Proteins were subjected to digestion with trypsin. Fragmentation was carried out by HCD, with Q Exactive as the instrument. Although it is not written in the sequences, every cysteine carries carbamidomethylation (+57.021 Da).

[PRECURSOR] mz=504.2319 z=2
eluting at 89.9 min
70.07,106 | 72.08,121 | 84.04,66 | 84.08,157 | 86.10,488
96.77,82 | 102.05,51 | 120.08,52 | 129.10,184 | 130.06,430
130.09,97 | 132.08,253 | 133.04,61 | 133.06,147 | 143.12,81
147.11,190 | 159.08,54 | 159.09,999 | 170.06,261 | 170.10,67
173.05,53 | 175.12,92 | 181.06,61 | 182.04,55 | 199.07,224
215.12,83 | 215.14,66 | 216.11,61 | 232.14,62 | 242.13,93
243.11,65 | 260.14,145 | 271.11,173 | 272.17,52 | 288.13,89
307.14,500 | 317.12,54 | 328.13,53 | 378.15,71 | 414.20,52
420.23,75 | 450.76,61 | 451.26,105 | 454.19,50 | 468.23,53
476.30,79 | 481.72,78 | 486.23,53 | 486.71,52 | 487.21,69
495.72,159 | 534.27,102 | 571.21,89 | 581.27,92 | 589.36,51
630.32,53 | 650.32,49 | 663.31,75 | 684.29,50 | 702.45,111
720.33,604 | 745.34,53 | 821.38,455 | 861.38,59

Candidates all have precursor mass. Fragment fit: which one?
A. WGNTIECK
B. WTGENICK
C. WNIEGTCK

Final answer: B, WTGENICK. Match counts for b and y ions: 4 for A, 8 for B and 3 for C.

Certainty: secure
Peak assignments: 159.09 Imm-W | 720.33 y6+ | 307.14 y2+ | 86.10 Imm-L/I | 821.38 y7+ | 147.11 y1+ | 129.10 y1-H2O+ | 495.72 prec-NH3++ | 84.08 Imm-K-NH3 | 260.14 a2+ | 534.27 y4+ | 130.09 y1-NH3+ | 288.13 b2+ | 571.21 b5-NH3+ | 420.23 y3+ | 663.31 y5+ | 84.04 Imm-E-H2O | 133.04 Imm-C(cam) | 159.08 internal-TG | 414.20 internal-GENI | 102.05 Imm-E | 684.29 b6-NH3+